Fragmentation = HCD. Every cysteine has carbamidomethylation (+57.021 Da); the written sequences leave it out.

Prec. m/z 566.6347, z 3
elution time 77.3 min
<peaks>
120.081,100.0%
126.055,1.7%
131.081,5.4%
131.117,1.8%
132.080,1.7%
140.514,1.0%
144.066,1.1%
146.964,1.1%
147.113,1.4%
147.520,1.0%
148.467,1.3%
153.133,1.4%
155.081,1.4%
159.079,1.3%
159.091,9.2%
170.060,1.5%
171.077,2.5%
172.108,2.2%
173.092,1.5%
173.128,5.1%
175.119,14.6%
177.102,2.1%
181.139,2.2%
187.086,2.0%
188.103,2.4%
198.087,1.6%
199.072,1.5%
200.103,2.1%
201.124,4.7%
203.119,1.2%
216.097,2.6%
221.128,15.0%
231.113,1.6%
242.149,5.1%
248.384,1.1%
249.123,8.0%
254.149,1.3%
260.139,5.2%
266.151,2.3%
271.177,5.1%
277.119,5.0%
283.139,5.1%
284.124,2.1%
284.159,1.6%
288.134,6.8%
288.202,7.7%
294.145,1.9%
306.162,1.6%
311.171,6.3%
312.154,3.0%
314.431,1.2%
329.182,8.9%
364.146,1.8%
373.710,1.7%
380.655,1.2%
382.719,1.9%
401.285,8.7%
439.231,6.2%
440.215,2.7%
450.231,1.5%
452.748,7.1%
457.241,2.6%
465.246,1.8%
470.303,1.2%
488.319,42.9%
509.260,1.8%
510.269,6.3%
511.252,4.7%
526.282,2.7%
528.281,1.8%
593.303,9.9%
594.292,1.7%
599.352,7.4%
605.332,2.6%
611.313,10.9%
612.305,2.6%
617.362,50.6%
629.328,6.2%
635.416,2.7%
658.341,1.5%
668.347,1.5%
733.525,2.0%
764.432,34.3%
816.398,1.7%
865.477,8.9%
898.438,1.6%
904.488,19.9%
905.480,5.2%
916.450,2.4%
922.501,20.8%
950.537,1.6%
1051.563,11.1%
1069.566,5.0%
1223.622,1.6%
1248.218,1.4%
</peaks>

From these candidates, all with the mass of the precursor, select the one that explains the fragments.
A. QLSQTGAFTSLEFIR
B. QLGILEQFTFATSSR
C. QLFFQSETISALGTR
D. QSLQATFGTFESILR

D fits best.

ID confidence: firm, 99%
Peak assignments:
y1	175.119
y2	288.202
y3	401.285
y4	488.319
y5	617.362
y6	764.432
y6^2	382.719
y7	865.477
y8	922.501
y9	1069.566
b2	216.097
b3	329.182
b4	457.241
b5	528.281
b6	629.328
y2-NH3	271.177
y4-H2O	470.303
y5-H2O	599.352
y6-H2O^2	373.710
y8-H2O	904.488
y8-NH3	905.480
y8-H2O^2	452.748
y9-H2O	1051.563
y9-H2O^2	526.282
b2-H2O	198.087
b2-NH3	199.072
b3-H2O	311.171
b3-NH3	312.154
b4-H2O	439.231
b4-NH3	440.215
b5-H2O	510.269
b5-NH3	511.252
b6-H2O	611.313
b6-NH3	612.305
b9-H2O	916.450
a2	188.103
internal-AT-H2O	155.081
internal-QA-CO	172.108
internal-AT	173.092
internal-SL-CO	173.128
internal-QA	200.103
internal-SL	201.124
internal-TF-CO	221.128
internal-TF-H2O	231.113
internal-LQ	242.149
internal-TF	249.123
internal-FE	277.119
imm F	120.081